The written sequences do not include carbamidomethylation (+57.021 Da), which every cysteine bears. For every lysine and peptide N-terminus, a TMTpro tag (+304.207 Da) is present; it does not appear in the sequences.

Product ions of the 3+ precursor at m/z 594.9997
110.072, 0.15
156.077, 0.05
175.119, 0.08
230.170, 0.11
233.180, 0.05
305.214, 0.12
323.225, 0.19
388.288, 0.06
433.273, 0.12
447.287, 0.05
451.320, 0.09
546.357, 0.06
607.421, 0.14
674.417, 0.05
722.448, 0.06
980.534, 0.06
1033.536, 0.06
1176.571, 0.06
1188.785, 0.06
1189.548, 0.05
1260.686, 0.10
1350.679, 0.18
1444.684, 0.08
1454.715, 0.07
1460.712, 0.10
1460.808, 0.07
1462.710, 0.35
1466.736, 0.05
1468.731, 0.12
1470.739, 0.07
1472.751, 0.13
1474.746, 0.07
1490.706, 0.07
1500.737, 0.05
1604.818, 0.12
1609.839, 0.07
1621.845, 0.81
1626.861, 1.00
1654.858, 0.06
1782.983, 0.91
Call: QLQEEEDRK
Estimated confidence: high
Calculated mass: 1781.9769 Da | Precursor error: +0.2 ppm | Share of listed intensity explained: 27% | Cleavages seen: 7 of 8 | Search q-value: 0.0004 | Organism: Python bivittatus | Measured neutral mass: 1781.977 Da | Order not shown by the fragments: none
Ion assignments: whole tag = 305.214; b1 = 433.273; y1 = 451.320; b2 = 546.357; y2 = 607.421; b3 = 674.417; y3 = 722.448; y5 = 980.534; b7 = 1176.571; p = 1782.983

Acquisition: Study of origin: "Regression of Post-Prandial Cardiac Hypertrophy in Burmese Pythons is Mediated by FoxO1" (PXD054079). The specimen is from Python bivittatus. Experimental condition: material: heart ventricle tissue; mixed: pooled feeding timepoints (TMT multiplex). Digestion: trypsin. The experiment used Q Exactive HF-X as its mass spectrometer. These are deconvoluted peaks, so an ion of higher charge, the precursor included, can appear at its 1+ m/z.